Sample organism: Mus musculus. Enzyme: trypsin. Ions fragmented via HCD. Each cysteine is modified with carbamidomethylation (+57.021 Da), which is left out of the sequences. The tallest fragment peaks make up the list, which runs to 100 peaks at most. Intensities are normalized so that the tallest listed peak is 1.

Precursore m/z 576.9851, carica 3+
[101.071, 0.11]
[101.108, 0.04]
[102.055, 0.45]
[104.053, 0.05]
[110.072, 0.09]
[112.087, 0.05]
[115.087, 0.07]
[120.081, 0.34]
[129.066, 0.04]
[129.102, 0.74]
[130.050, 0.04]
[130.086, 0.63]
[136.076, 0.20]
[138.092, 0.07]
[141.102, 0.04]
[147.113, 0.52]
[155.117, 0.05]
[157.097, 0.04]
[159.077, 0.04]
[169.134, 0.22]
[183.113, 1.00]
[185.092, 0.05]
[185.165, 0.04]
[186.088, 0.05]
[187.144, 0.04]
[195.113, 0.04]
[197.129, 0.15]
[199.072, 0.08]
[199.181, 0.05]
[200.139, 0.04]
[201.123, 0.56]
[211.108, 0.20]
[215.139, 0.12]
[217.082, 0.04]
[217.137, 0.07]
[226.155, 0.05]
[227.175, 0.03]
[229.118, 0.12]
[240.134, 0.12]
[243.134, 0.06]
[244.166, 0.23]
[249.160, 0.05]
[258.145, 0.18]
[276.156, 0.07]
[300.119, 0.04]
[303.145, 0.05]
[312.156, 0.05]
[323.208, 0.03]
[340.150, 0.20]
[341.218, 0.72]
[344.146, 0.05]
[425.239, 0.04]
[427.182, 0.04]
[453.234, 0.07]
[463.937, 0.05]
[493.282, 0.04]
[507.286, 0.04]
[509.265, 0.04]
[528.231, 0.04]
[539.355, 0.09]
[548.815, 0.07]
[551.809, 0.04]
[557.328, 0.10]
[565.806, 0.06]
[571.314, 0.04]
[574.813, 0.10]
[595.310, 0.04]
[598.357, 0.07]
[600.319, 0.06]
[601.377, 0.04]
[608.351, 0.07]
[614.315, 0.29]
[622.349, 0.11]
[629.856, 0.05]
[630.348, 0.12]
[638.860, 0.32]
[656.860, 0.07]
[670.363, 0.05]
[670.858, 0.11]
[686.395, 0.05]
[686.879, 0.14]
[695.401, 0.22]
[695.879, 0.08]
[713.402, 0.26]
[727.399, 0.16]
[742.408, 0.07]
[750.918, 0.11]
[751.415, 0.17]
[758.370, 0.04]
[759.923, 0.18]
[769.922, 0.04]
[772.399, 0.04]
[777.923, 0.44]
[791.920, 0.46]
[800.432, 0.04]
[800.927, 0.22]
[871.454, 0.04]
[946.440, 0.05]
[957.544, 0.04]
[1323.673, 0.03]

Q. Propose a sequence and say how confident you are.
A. (pyro)-QVELYRNGQRLLEK (99%)

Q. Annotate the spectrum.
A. a(2) (183.113) | y(1)-H2O (129.102) | y(1)-NH3 (130.086) | VE-CO internal (201.123) | y(1) (147.113) | b(13)²⁺ (791.920) | E immonium (102.055) | y(10)²⁺ (638.860) | b(10)²⁺ (614.315) | y(11)²⁺ (695.401) | b(2) (211.108) | b(3) (340.150) | Y immonium (136.076) | y(12)²⁺ (759.923) | y(2)-H2O (258.145) | y(12)-NH3²⁺ (751.415) | b(12)²⁺ (727.399) | EL-CO internal (215.139) | y(10)-NH3²⁺ (630.348) | VE internal (229.118) | y(12)-H2O²⁺ (750.918) | b(11)²⁺ (670.858) | Q immonium (101.071) | y(9)²⁺ (557.328) | y(9)-NH3²⁺ (548.815) | b(4) (453.234) | y(2) (276.156) | EL internal (243.134) | R-NH3 immonium (112.087) | a(3) (312.156) | y(11)-H2O²⁺ (686.395) | GQ internal (186.088) | LL-CO internal (199.181) | y(11)³⁺ (463.937) | y(10)-H2O²⁺ (629.856) | a(4) (425.239) | y(8) (957.544) | precursor-NH3³⁺ (571.314) | b(6) (772.399) | K immonium (101.108) | b(11)-NH3 (1323.673) | LL internal (227.175)